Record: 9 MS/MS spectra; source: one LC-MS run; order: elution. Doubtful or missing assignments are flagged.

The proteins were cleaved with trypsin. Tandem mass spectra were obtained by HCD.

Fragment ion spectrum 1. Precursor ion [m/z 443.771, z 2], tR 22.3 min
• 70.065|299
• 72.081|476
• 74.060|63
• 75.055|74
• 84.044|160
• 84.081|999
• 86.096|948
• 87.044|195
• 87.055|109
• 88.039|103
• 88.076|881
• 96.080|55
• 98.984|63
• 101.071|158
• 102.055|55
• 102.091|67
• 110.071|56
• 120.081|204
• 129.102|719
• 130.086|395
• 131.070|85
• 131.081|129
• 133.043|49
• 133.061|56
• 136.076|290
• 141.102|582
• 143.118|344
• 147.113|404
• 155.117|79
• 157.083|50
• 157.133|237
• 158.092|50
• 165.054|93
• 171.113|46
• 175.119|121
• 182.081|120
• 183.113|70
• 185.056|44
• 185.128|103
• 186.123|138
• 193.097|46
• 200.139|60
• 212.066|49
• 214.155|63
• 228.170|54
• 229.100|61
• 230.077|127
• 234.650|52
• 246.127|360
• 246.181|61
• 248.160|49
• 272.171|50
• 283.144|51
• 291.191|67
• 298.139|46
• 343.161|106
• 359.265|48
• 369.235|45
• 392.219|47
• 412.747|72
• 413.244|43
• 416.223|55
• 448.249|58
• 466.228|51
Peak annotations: 147.113 y1, 246.181 y2, 359.265 y3, 186.123 b1, 129.102 y1-H2O, 130.086 y1-NH3, 228.170 y2-H2O, 343.161 int(LND), 72.081 immonium V, 84.081 immonium K-NH3, 86.096 immonium L/I, 87.055 immonium N, 88.039 immonium D
Likeliest peptide: [Carbamidomethyl]-KLNDLVK (prob. 45%)

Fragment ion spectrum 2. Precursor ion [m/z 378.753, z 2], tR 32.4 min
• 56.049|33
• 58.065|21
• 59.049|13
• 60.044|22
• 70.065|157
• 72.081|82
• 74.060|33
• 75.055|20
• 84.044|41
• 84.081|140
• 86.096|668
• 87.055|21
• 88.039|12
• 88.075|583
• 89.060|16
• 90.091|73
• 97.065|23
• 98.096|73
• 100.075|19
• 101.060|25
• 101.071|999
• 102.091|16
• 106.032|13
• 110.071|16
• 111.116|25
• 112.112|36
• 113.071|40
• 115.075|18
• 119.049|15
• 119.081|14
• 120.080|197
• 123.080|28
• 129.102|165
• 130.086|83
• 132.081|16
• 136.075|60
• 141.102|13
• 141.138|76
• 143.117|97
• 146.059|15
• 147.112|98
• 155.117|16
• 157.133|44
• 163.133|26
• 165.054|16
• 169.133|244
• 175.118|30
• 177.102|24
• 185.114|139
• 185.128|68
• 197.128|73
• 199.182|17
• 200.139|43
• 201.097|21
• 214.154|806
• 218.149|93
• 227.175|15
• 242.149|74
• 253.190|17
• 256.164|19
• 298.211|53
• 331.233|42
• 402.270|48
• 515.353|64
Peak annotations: 147.112 y1, 218.149 y2, 331.233 y3, 402.270 y4, 515.353 y5, 242.149 b2, 129.102 y1-H2O, 130.086 y1-NH3, 200.139 y2-H2O, 101.071 a1, 214.154 a2, 157.133 int(LA-CO), 185.128 int(LA), 199.182 int(LL-CO), 227.175 int(LL), 256.164 int(ALA), 298.211 int(LLA), 84.081 immonium K-NH3, 86.096 immonium L/I
Likeliest peptide: [Carbamidomethyl]-ALLALAK (prob. 75%)

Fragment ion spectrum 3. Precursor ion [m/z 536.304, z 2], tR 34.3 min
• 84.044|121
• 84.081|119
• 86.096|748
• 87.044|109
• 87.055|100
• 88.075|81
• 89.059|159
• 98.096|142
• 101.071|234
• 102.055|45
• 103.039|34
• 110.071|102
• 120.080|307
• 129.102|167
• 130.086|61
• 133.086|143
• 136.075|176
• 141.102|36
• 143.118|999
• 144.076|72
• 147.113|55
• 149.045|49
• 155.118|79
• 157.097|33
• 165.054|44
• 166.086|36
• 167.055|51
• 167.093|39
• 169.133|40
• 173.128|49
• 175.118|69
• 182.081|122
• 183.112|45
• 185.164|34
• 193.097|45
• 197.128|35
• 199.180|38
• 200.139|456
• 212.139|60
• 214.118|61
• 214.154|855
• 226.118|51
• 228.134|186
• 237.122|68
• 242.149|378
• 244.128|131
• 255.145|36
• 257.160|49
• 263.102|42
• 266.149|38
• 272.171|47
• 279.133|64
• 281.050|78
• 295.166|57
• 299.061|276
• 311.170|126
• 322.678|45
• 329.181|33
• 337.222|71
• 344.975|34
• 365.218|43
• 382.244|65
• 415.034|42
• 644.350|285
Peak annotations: 175.118 y1, 272.171 y2, 644.350 y5, 322.678 y5²⁺, 228.134 b2, 329.181 b3, 255.145 y2-NH3, 311.170 b3-H2O, 143.118 a1, 200.139 a2, 84.044 immonium Q-NH3, 86.096 immonium L/I, 101.071 immonium Q, 120.080 immonium F
Likeliest peptide: [Carbamidomethyl]-LGTVPQFPR (prob. 35%)

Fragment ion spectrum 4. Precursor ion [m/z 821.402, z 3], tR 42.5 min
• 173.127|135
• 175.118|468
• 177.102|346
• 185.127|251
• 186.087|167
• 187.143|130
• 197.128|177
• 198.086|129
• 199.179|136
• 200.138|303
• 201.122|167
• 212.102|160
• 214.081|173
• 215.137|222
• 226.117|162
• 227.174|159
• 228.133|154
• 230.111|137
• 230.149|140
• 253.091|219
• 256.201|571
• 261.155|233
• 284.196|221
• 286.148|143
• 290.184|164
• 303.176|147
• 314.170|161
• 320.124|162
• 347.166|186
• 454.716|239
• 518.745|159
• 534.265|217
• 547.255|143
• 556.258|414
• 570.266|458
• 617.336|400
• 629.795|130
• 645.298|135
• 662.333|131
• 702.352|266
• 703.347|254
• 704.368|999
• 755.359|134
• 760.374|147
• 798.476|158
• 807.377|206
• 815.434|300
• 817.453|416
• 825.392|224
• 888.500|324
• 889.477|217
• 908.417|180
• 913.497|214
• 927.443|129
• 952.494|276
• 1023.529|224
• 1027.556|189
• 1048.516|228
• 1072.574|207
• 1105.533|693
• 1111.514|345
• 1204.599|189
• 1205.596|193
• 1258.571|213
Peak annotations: 175.118 y1, 303.176 y2, 617.336 y5, 704.368 y6, 817.453 y7, 888.500 y8, 1048.516 y9, 1105.533 y10, 1204.599 y11, 570.266 b4, 825.392 b7, 1111.514 b10, 556.258 b10²⁺, 1258.571 b11, 629.795 b11²⁺, 286.148 y2-NH3, 760.374 y14-NH3²⁺, 807.377 b7-H2O, 908.417 b8-H2O, 454.716 b8-H2O²⁺, 518.745 b9-H2O²⁺, 547.255 b10-H2O²⁺, 177.102 a1, 290.184 a2, 173.127 int(LS-CO), 185.127 int(AL), 186.087 int(QG), 200.138 int(NI-CO), 201.122 int(LS), 212.102 int(TQ-H2O), 228.133 int(NI), 230.111 int(TQ), 253.091 int(HD), 1205.596 y11 isotope
Likeliest peptide: [Carbamidomethyl]-FLHDPSATQGFVGC[Carbamidomethyl]ALSSNIQR (prob. 40%); FLH[Carbamidomethyl]DPSATQGFVGC[Carbamidomethyl]ALSSNIQR (prob. 30%)
Positional isomers that this scan does not fully resolve.

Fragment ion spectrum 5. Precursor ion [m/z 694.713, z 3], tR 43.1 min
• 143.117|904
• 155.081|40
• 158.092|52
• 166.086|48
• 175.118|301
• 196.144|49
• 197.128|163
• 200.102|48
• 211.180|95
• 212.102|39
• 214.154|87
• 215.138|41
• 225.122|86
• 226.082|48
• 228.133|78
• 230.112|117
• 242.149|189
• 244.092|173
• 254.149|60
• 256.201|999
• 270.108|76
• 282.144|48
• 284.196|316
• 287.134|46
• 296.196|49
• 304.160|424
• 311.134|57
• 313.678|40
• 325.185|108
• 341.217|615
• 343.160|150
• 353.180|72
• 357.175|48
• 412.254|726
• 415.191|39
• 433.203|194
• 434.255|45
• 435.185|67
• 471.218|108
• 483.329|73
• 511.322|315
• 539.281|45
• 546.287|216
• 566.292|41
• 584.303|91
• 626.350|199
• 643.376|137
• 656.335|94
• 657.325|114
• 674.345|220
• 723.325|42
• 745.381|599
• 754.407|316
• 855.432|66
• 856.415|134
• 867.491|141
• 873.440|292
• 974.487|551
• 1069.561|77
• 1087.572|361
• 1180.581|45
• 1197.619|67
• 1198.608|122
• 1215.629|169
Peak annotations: 175.118 y1, 304.160 y2, 433.203 y3, 546.287 y4, 674.345 y5, 745.381 y6, 873.440 y7, 974.487 y8, 1087.572 y9, 1215.629 y10, 284.196 b2, 341.217 b3, 412.254 b4, 511.322 b5, 626.350 b6, 754.407 b7, 867.491 b8, 158.092 y1-NH3, 287.134 y2-NH3, 415.191 y3-H2O, 656.335 y5-H2O, 657.325 y5-NH3, 855.432 y7-H2O, 856.415 y7-NH3, 1069.561 y9-H2O, 1197.619 y10-H2O, 1198.608 y10-NH3, 143.117 a1, 256.201 a2, 483.329 a5, 197.128 int(LT-H2O), 200.102 int(QA), 212.102 int(TQ-H2O), 214.154 int(QI-CO), 215.138 int(LT), 228.133 int(GAV), 230.112 int(TQ), 242.149 int(QI), 244.092 int(DQ), 343.160 int(VDQ), 357.175 int(DQI)
Likeliest peptide: [Carbamidomethyl]-IIGAVDQIQLTQAQLEER (prob. 75%)

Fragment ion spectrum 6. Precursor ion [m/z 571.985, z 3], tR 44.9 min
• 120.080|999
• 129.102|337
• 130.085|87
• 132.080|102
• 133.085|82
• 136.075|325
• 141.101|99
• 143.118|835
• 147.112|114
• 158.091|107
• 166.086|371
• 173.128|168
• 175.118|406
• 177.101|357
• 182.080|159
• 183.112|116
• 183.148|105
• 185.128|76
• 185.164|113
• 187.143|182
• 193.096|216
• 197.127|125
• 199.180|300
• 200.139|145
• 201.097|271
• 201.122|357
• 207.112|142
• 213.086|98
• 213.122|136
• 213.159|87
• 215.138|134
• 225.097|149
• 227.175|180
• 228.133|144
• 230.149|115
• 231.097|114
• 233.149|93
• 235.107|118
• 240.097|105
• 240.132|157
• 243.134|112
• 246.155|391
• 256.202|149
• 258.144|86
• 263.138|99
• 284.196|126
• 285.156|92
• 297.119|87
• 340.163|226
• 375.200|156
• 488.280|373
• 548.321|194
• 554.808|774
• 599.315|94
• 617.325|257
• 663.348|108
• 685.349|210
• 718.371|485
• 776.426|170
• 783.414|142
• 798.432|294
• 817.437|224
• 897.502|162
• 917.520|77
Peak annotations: 175.118 y1, 246.155 y2, 375.200 y3, 488.280 y4, 617.325 y5, 718.371 y6, 817.437 y7, 685.349 b5, 798.432 b6, 897.502 b7, 158.091 y1-NH3, 599.315 y5-H2O, 240.132 b2-NH3, 120.080 b2-H2O²⁺
Likeliest peptide: KQE[Carbamidomethyl]LELVVTELEAR (prob. 35%); KQELE[Carbamidomethyl]LVVTELEAR (prob. 35%)
Positional isomers that this scan does not fully resolve.

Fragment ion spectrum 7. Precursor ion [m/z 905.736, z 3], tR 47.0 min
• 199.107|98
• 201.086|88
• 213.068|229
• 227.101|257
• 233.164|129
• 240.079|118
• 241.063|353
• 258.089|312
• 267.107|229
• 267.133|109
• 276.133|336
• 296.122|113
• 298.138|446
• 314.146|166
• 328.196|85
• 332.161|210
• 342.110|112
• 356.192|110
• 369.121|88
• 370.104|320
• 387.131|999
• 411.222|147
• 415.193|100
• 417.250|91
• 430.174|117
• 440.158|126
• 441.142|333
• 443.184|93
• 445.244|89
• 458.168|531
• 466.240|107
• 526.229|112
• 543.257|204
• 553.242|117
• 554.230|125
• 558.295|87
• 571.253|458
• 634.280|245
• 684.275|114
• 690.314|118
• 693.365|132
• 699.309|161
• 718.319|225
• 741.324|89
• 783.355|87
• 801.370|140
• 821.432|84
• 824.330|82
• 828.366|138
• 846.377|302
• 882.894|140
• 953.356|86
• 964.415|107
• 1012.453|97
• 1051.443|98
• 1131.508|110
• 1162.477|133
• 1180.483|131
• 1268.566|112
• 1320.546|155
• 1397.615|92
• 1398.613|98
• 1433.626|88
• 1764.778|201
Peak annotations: 690.314 y5, 415.193 y3-H2O, 846.377 b7-H2O
Likeliest peptide: SAYEEQRVKDM[Oxidation]DLWEQQEEER with an M+1 precursor (prob. 40%); MAGC[Carbamidomethyl]C[Carbamidomethyl]C[Carbamidomethyl]LSAEEKESQRISAEIER with an M+1 precursor (prob. 10%); SAYEEQRVKDM[Oxidation]DLWEQ[Deamidated]QEEER (prob. 10%)

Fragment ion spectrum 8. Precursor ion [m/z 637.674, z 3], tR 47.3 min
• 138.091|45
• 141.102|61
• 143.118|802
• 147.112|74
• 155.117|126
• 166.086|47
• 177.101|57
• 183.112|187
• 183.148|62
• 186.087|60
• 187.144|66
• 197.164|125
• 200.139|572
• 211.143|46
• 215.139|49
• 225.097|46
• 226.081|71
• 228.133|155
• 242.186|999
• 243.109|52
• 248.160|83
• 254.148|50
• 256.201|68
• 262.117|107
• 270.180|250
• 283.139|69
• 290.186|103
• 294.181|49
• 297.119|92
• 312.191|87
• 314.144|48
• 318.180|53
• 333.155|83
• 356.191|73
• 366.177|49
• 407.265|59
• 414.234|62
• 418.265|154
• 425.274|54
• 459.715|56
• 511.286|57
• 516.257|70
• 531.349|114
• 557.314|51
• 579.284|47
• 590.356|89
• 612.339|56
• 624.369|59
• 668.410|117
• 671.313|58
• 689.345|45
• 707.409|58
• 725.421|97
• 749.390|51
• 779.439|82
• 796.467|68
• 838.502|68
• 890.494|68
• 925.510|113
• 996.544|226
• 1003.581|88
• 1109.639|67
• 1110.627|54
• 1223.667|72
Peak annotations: 147.112 y1, 248.160 y2, 418.265 y4, 531.349 y5, 668.410 y6, 796.467 y7, 925.510 y8, 996.544 y9, 1223.667 y11, 612.339 y11²⁺, 228.133 b2, 356.191 b3, 779.439 y7-NH3, 671.313 b6-NH3, 200.139 a2, 314.144 int(QNA), 333.155 int(NAF)
Likeliest peptide: NLQNAFNLAEQHLGLTK (prob. 99%)
Modified residues: none | Chemical formula: C84H135N25O26

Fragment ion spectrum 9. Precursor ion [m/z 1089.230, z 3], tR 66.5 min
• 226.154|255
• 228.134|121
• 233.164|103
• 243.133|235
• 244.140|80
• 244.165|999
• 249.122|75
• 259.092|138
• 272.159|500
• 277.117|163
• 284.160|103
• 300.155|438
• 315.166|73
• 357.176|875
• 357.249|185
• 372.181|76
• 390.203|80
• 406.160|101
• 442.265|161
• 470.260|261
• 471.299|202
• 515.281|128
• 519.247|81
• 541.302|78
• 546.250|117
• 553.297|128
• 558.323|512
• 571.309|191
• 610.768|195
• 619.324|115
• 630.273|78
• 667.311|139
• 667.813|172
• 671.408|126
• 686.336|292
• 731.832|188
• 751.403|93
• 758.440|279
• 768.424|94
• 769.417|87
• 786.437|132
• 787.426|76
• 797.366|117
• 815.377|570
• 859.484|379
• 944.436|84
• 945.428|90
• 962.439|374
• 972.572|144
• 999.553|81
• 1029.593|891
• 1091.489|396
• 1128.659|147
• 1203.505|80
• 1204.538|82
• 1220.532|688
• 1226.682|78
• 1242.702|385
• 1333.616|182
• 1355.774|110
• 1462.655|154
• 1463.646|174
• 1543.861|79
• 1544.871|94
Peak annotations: 244.165 y2, 357.249 y3, 558.323 y5, 671.408 y6, 758.440 y7, 859.484 y8, 972.572 y9, 1029.593 y10, 1128.659 y11, 1242.702 y12, 1355.774 y13, 1543.861 y15, 300.155 b2, 357.176 b3, 470.260 b4, 571.309 b5, 686.336 b6, 815.377 b7, 962.439 b8, 1091.489 b9, 1220.532 b10, 1333.616 b11, 1462.655 b12, 226.154 y2-H2O, 541.302 y5-NH3, 553.297 b5-H2O, 797.366 b7-H2O, 944.436 b8-H2O, 272.159 a2, 442.265 a4, 228.134 int(IN), 243.133 int(EL), 249.122 int(EF-CO), 259.092 int(EE), 277.117 int(EF), 315.166 int(ISN), 390.203 int(LEF), 406.160 int(EFE), 519.247 int(FEEL), 1544.871 y15 isotope
Likeliest peptide: [Carbamidomethyl]-IEGLTDEFEELEFLSTINVGLTSISNLPK (prob. 70%)